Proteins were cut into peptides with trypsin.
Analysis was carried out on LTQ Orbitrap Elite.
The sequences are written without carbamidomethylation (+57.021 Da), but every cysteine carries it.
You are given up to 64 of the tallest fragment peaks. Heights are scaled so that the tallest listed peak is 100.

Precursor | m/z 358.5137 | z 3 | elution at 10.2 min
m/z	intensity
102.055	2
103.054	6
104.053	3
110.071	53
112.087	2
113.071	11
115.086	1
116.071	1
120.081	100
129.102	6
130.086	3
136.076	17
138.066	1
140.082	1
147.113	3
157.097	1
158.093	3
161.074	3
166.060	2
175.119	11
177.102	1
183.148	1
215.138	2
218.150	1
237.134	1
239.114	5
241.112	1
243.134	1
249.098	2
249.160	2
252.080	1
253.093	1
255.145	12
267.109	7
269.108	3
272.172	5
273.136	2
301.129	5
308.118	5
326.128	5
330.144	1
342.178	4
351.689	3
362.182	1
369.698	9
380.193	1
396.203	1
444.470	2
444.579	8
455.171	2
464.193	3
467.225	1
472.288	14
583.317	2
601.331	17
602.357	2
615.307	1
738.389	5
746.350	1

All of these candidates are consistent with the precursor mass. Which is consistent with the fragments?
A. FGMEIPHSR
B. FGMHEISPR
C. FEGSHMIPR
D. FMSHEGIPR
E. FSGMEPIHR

Option B: FGMHEISPR.

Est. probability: 99%
Assignments: imm(E) (102.055) | imm(M) (104.053) | imm(H) (110.071) | imm(R-NH3) (112.087) | imm(F) (120.081) | y1-NH3 (158.093) | y1 (175.119) | a2 (177.102) | int EI-CO (215.138) | int HE-CO (239.114) | int MH-CO (241.112) | int EI (243.134) | int HE-H2O (249.098) | y2-NH3 (255.145) | int HE (267.109) | int MH (269.108) | y2 (272.172) | int GMH (326.128) | y3-NH3 (342.178) | int HEI-H2O (362.182) | y6^2 (369.698) | int HEI (380.193) | int GMHE (455.171) | int HEIS (467.225) | y4 (472.288) | y5-H2O (583.317) | y5 (601.331) | y6 (738.389)